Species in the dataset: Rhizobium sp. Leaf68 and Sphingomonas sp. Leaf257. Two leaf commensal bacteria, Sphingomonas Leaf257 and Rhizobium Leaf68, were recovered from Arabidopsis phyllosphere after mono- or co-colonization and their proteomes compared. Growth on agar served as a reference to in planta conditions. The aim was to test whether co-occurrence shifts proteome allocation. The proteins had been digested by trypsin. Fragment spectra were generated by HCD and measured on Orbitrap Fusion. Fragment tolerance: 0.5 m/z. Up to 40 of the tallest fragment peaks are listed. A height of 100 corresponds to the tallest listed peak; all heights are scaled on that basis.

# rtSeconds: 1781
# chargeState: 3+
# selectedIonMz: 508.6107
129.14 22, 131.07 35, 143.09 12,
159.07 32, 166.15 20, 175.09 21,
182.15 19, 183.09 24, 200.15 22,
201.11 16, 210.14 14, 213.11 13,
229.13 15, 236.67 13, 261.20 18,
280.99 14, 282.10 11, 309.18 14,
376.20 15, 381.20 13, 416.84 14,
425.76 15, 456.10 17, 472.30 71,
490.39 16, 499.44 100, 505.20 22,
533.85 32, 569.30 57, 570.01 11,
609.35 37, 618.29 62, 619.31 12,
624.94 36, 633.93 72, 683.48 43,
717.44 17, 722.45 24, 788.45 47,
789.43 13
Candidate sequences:
  SAVEASEKLHPLSR	very high
Calculated mass: 1522.8104 Da
Backbone bonds with an ion: 10 of 13
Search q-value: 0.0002
Observed mass: 1522.810 Da
Assigned peaks:
ion	m/z
y11²⁺	633.93
y4	472.30
y10²⁺	569.30
y12²⁺	683.48
y5	609.35
a2	131.07
b2	159.07
y9²⁺	533.85
y6	722.45
y1	175.09
y12³⁺	456.10
y8²⁺	490.39
y7²⁺	425.76
y4²⁺	236.67